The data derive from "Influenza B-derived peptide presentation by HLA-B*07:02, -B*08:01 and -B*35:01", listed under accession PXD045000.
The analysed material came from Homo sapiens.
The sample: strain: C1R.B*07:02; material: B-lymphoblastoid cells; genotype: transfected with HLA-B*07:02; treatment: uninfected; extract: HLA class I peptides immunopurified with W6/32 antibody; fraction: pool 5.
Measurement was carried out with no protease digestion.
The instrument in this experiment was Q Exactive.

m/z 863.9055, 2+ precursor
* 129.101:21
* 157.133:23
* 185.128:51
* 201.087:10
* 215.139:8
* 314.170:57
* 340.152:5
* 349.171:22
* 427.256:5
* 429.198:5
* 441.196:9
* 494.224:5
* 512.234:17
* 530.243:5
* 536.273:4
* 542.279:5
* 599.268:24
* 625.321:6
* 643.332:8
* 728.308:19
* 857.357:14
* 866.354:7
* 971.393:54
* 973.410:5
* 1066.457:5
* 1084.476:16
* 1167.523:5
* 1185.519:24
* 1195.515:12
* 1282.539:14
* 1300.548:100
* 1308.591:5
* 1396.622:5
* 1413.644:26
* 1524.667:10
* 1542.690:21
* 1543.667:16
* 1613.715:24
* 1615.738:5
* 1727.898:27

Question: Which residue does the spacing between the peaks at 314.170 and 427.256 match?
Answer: Delta = 113.086; match: leucine or isoleucine (L/I) (residue mass 113.084).

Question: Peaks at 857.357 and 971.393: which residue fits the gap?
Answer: Observed 114.036, residue mass 114.043, matched to asparagine (N).

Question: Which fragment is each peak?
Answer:
157.133 → a2
185.128 → b2
201.087 → internal-AE
215.139 → internal-TL
314.170 → b3
349.171 → y3
427.256 → b4
429.198 → internal-AELD
494.224 → y4-18
512.234 → y4
542.279 → b5
599.268 → y5
625.321 → b6-18
643.332 → b6
728.308 → y6
857.357 → y7
971.393 → y8
1066.457 → y9-18
1084.476 → y9
1167.523 → y10-18
1185.519 → y10
1282.539 → y11-18
1300.548 → y11
1396.622 → y12-17
1413.644 → y12
1524.667 → y13-18
1542.690 → y13
1613.715 → y14

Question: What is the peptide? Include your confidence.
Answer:
#1 IAELDTLNEESYKDS - 0.99

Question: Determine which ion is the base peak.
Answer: The ion y11 accounts for m/z 1300.548: the last 11 residues (DTLNEESYKDS), charge 1+.